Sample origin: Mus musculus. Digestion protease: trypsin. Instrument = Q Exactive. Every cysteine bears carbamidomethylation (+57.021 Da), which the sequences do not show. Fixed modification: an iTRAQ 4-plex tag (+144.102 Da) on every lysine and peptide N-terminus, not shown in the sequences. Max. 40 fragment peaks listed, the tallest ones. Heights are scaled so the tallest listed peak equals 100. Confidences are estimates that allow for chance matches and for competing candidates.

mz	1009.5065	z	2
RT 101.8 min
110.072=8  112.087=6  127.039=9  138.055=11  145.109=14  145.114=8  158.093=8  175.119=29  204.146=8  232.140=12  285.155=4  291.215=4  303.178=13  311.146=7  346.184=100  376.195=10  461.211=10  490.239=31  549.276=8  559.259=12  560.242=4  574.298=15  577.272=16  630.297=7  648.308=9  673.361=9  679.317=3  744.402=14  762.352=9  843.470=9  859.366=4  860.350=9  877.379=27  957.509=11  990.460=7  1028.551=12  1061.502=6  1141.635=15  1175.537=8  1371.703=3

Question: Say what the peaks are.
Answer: 175.119 = y1 +R; 346.184 = y3 +GN; 461.211 = y4 +D; 574.298 = y5 +I; 673.361 = y6 +V; 744.402 = y7 +A; 843.470 = y8 +V; 957.509 = y9 +N; 1028.551 = y10 +A; 1141.635 = y11 +L; 232.140 = b1 +S; 376.195 = b3 +SG; 490.239 = b4 +N; 577.272 = b5 +S; 648.308 = b6 +A; 762.352 = b7 +N; 877.379 = b8 +D; 990.460 = b9 +L; 1061.502 = b10 +A; 1175.537 = b11 +N; 158.093 = y1-NH3; 559.259 = b5-H2O; 560.242 = b5-NH3; 630.297 = b6-H2O; 859.366 = b8-H2O; 860.350 = b8-NH3; 204.146 = a1; 549.276 = a5; 285.155 = int ANV; 112.087 = R-NH3 immonium; 145.109 = whole tag

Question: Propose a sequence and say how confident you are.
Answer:
1. SSGNSANDLANVAVIDGNR	0.99

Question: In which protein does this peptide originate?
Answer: Elongator complex protein 1 (Elp1, Q7TT37), residues 380 to 398.

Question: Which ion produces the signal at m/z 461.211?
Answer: What appears at m/z 461.211 is y4, namely the last 4 residues (DGNR), charge 1+.

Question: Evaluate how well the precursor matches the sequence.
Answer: Taking 1009.5046 as the calculated m/z, the error equals +1.9 ppm.